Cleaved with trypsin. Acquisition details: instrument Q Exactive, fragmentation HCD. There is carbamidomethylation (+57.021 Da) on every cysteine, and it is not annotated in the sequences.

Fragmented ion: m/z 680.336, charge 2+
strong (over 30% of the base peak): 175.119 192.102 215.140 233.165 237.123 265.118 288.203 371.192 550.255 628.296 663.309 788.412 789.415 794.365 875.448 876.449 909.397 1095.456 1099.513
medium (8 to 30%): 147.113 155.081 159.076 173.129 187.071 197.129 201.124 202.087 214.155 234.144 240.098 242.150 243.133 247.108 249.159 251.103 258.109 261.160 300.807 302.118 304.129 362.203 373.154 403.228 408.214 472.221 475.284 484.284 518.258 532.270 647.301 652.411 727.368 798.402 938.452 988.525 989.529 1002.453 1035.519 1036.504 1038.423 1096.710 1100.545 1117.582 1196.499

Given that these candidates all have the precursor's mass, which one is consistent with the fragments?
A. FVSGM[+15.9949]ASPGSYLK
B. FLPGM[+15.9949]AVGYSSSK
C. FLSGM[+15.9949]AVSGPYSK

B fits best. Ion matches (b and y): 1 for A, 10 for B and 5 for C.

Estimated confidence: 99%
Identified fragments:
y1 147.113
y2 234.144
y4 408.214
y6 628.296
y7 727.368
y8 798.402
y10 1002.453
y11 1099.513
y11^2 550.255
b2 261.160
y11-CH4SO 1035.519
y11-CH4SO^2 518.258
a2 233.165
Looks chimeric with: YTGEDFDEDLR, charge 2, m/z 680.29; its peaks: y1 175.119, b2 265.118, y2 288.203, y3 403.228, y4 532.270, y5 647.301, y6 794.365, y7 909.397, y9 1095.456